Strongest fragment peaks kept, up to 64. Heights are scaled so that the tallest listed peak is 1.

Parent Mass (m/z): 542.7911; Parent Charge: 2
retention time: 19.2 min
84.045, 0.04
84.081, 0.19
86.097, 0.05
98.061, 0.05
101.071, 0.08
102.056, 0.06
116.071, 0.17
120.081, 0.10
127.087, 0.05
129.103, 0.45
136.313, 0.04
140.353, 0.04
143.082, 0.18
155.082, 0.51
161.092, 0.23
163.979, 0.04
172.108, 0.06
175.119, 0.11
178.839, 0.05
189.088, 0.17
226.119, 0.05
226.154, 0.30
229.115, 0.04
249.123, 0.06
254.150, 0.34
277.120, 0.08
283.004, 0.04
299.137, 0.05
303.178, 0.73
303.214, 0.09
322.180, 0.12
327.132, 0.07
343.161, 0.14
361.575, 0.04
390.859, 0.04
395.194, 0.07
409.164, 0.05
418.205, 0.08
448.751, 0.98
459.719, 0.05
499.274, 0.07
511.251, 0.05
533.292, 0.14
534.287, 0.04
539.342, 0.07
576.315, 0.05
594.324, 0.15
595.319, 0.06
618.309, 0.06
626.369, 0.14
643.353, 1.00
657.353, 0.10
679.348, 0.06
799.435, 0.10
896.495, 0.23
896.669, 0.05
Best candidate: STPGVPKDQR
Reliability: very high
Chemical formula: C45H77N15O16; Calculated monoisotopic mass: 1083.5673 Da; Cleavages seen: 8 of 9; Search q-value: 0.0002; Taxon: Mus musculus; Neutral mass: 1083.568 Da
Assignments:
84.05	Q-NH3 immonium
84.08	K-NH3 immonium
101.07	Q immonium
127.09	internal PG-CO
155.08	internal PG
161.09	a2+
175.12	y1+
189.09	b2+
226.15	internal PK
254.15	internal PGV
303.18	y2+
322.18	y5++
343.16	b4+
418.21	y3+
448.75	y8++
499.27	y9++
594.32	internal PGVPKD
643.35	y5+
799.44	y7+
896.50	y8+

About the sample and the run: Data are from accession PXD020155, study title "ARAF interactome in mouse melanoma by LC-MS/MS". Sampled organism(s): Mus musculus. Sample conditions: strain: NRAS-mutated mouse melanoma cells; material: cultured melanoma cells; medium: HAM F-12 with 10% fetal bovine serum; extract: anti-ARAF immunoprecipitation, on-bead tryptic digest. Peptides were generated by digestion with trypsin. Fragmentation: HCD; instrument: Q Exactive HF-X.